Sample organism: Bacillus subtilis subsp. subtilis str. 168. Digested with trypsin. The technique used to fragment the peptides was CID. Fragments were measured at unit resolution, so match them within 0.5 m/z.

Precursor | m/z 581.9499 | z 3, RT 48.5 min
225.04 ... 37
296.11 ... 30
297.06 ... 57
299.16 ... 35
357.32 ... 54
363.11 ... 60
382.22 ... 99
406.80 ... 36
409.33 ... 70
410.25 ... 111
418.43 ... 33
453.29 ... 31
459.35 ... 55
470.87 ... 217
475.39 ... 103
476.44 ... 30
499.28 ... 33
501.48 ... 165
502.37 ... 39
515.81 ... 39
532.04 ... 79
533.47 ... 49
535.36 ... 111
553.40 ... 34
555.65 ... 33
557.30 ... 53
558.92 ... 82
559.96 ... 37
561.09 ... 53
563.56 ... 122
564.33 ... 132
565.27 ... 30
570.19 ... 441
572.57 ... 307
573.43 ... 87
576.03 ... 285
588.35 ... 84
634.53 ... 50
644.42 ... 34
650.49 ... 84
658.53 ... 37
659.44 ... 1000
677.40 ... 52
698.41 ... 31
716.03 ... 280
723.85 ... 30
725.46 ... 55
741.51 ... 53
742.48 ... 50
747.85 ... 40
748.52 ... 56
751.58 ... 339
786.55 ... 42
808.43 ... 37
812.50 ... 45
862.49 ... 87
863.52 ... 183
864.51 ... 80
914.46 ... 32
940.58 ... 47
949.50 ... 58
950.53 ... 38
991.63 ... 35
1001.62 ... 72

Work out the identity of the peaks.
y_4 (459.35) | y_5 +E (588.35) | y_6 +H (725.46) | y_7 +S (812.50) | y_9 +GA (940.58) | y_9++ (470.87) | y_10++ +E (535.36) | y_12++ +FT (659.44) | y_13++ +I (716.03) | y_14++ +A (751.58) | y_15++ +N (808.43) | y_12-H2O++ (650.49) | b_3-H2O (296.11) | b_4-NH3 (410.25) | b_5-NH3 (557.30) | b_10-H2O++ or y_14+++ (501.48) | prec-H2O+++ (576.03)

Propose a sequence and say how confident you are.
QNAIFTEGASHENIGR
Posterior probability: 0.99

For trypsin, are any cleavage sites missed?
The peptide contains none.

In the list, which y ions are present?
y4, y5, y6, y7, y9, y10, y12, y13, y14 and y15.

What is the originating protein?
Immunity protein YobK (yobK, O34596), residues 15 to 30.

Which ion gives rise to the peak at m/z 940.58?
m/z 940.58 is identified as y_9, representing the last 9 residues (GASHENIGR), charge 1+.